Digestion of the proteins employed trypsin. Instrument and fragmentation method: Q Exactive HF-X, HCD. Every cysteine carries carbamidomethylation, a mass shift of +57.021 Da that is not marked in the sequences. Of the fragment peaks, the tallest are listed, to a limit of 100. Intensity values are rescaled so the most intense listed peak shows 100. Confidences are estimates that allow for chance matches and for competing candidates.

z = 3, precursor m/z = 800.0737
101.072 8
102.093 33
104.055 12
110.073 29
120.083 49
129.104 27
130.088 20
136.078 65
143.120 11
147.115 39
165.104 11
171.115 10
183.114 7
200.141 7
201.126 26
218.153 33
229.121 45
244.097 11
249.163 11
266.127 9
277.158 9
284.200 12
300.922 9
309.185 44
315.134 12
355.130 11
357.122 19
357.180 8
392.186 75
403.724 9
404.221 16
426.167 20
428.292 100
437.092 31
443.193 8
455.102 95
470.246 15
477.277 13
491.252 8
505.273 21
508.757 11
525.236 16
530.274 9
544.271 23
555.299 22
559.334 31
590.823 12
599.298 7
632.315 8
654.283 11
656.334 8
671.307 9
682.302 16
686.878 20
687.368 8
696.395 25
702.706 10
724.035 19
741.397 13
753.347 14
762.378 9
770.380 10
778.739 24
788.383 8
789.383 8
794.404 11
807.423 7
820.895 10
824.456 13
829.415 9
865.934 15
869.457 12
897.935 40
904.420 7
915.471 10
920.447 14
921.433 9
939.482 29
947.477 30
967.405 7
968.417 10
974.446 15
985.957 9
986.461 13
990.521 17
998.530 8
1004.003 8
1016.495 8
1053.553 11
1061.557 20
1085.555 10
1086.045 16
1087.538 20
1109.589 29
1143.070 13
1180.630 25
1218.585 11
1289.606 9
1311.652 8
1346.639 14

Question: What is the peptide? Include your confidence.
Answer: IDYIVHQM[Oxidation]AMAGLDQHMPLAK, 99%

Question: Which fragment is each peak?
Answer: 428.29 y4 | 392.19 b3 | 136.08 Imm-Y | 229.12 b2 | 897.94 y16 2+ | 147.12 y1 | 218.15 y2 | 559.33 y5 | 947.48 y17 2+ | 1109.59 y10 | 939.48 y8 | 110.07 Imm-H | 129.10 y1-H2O | 201.13 a2 | 1180.63 y11 | 696.40 y6 | 778.74 parent-CH4SO 3+ | 544.27 b9 2+ | 555.30 y10 2+ | 505.27 b4 | 130.09 y1-NH3 | 1087.54 b9 | 724.04 y19 3+ | 404.22 y7-NH3 2+ | 865.93 y16-CH4SO 2+ | 470.25 y8 2+ | 920.45 b16 2+ | 1346.64 b12 | 824.46 y7 | 986.46 b17 2+ isotope | 477.28 a4 | 741.40 b6 | 1143.07 y20 2+ | 104.06 Imm-M | 590.82 y11 2+ | 869.46 b7 | 1053.55 y19-CH4SO 2+ | 249.16 internal-YI-CO | 143.12 internal-GL-CO | 1218.59 b10 | 508.76 b8 2+ | 244.10 internal-DQ | 794.40 parent-NH3 3+ | 1085.56 y19 2+ | 171.12 internal-GL | 820.90 y15-NH3 2+ | 915.47 y17-CH4SO 2+ | 266.13 internal-HQ | 277.16 internal-YI | 829.42 y15 2+ | 985.96 b17 2+ | 1289.61 b11 | 762.38 y20 3+ | 101.07 Imm-Q | 1016.50 b8 | 357.18 internal-LDQ | 1004.00 y18 2+ | 656.33 y12 2+ | 1311.65 y12 | 200.14 y2-H2O | 807.42 y7-NH3